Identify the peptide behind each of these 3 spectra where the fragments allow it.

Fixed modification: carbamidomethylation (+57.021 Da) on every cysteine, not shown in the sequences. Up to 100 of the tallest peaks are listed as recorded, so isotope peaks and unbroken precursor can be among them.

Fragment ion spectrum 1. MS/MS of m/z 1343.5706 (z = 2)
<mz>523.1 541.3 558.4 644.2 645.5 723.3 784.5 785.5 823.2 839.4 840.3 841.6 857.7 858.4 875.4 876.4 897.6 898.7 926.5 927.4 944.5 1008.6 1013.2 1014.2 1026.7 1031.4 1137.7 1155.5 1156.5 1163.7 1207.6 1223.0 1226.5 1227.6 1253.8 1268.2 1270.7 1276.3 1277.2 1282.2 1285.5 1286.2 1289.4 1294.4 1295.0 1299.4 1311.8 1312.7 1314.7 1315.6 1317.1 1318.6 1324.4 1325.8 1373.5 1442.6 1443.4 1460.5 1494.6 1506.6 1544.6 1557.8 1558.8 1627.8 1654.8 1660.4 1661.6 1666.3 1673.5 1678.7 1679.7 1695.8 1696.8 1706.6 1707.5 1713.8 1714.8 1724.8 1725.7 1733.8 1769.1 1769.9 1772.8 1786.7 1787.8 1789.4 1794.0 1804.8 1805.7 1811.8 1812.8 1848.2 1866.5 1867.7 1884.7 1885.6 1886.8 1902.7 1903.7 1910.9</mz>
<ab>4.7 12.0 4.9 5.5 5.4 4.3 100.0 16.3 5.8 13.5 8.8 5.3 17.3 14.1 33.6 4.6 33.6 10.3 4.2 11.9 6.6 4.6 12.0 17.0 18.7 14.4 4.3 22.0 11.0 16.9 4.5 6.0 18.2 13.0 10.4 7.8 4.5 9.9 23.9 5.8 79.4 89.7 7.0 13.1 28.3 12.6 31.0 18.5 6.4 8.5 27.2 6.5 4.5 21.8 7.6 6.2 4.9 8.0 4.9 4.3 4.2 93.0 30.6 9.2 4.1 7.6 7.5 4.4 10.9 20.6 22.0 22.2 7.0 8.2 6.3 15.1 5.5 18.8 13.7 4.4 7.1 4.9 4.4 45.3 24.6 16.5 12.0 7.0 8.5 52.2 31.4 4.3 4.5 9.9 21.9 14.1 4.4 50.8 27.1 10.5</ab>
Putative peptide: TSGDETANVSS(ph)PSM(ox)AEELPEQSVPK
How sure: 80%
Also possible: TSGDETANVSSPS(ph)M(ox)AEELPEQSVPK [10%]; TSGDETANVS(ph)SPSM(ox)AEELPEQSVPK [5%]
Interpreted peaks (best match):
y5-NH3+ 541.3
y5+ 558.4
b7-H2O+ 644.2
y7+ 784.5
y7+ isotope 785.5
y16-H3PO4++ 857.7
b9+ 875.4
b9+ isotope 876.4
y8+ 897.6
y8+ isotope 898.7
b10-H2O+ 944.5
y9-H2O+ 1008.6
y18++ 1013.2
y9+ 1026.7
b11-H3PO4+ 1031.4
y10-H2O+ 1137.7
y10+ 1155.5
y10+ isotope 1156.5
y21++ 1163.7
b12+ 1226.5
b12+ isotope 1227.6
a13+ 1285.5
b14+ 1460.5
y14+ 1557.8
y14+ isotope 1558.8
y16-H3PO4+ 1713.8
y16-H3PO4+ isotope 1714.8
y15+ 1724.8
y15+ isotope 1725.7
b18-H3PO4+ 1804.8
b18-H3PO4+ isotope 1805.7
y16+ 1811.8
y16+ isotope 1812.8
b18-H2O+ 1884.7
b18-H2O+ isotope 1885.6
b18+ 1902.7
b18+ isotope 1903.7
y17+ 1910.9

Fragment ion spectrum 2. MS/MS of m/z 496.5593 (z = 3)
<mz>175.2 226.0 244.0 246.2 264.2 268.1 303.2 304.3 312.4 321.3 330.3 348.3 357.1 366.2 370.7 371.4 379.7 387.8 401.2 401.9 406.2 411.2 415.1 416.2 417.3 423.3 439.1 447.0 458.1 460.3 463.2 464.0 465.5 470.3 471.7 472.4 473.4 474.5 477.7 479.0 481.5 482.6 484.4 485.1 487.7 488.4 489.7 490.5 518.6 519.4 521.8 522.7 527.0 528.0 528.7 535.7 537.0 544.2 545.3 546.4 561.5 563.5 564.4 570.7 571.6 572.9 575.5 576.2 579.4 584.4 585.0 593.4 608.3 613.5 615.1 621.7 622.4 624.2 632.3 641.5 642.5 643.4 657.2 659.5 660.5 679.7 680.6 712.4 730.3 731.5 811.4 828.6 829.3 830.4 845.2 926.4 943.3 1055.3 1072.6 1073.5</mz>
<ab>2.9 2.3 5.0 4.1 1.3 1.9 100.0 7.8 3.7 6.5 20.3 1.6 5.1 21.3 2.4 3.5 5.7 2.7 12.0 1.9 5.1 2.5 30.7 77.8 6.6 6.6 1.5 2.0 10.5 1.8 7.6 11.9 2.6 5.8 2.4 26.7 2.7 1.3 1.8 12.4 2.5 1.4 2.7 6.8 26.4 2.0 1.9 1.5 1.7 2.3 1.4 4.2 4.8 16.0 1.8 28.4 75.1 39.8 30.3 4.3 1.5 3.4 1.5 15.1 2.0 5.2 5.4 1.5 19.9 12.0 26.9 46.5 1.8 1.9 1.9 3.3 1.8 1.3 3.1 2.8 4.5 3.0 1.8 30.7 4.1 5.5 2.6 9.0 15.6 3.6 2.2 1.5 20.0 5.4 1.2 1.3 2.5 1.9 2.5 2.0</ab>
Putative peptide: SRS(ph)FGDVNEIGAR
How sure: 80%
Also possible: S(ph)RSFGDVNEIGAR [20%]
Interpreted peaks (best match):
y1+ 175.2
y2+ 246.2
y3+ 303.2
y6++ 330.3
y7++ 379.7
b3+ 411.2
b7++ 415.1
y4+ 416.2
y4+ isotope 417.3
b8-H3PO4++ 423.3
parent-H3PO4+++ 464.0
b8++ 472.4
b9-H3PO4++ 487.7
b9-H2O++ 528.0
b9++ 537.0
b10-H3PO4++ 544.2
y5+ 545.3
y5+ isotope 546.4
b11-H3PO4++ 572.9
b10-H2O++ 584.4
b10++ 593.4
b11++ 621.7
b6-H3PO4+ 632.3
y6+ 659.5
y6+ isotope 660.5
b6+ 730.3
b6+ isotope 731.5
b7+ 829.3
b7+ isotope 830.4
b8+ 943.3
b9+ 1072.6
b9+ isotope 1073.5

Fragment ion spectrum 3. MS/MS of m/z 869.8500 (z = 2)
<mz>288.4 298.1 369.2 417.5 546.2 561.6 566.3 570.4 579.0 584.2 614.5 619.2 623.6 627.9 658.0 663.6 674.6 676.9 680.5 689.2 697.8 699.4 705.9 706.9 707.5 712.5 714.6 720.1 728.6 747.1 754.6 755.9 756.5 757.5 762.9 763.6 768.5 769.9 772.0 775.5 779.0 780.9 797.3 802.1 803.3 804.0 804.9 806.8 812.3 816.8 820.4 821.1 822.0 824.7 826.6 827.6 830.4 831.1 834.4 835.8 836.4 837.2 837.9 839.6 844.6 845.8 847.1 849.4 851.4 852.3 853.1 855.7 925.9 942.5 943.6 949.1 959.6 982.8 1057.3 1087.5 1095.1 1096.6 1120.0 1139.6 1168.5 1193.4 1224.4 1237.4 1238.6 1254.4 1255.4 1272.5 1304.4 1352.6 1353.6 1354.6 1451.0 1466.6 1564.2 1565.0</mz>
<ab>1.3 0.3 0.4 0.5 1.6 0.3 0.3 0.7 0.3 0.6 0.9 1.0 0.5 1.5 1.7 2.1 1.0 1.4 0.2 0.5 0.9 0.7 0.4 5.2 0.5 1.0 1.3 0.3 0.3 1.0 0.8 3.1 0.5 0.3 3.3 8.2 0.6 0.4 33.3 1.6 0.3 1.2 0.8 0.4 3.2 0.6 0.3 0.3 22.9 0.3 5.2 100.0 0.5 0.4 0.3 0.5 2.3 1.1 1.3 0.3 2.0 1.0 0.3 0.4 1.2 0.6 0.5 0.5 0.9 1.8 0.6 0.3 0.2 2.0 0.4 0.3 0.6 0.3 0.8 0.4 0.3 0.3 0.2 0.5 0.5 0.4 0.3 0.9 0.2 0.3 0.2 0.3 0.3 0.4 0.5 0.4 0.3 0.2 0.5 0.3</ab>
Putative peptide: DLSAS(ph)QDS(ph)TKEELR
How sure: 90%
Also possible: DLSAS(ph)QDST(ph)KEELR [10%]
Interpreted peaks (best match):
y11-H3PO4++ 663.6
y12-H3PO4++ 706.9
y12++ 755.9
y13-H3PO4++ 763.6
y13-H2O++ 803.3
y13++ 812.3
parent-H3PO4++ 821.1

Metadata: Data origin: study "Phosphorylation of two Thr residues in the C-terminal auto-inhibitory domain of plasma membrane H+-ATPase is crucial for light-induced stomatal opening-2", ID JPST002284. The specimen is from Arabidopsis thaliana. Proteins were proteolysed with trypsin. Instrument | LTQ Orbitrap. Fragment tolerance: 0.5 m/z.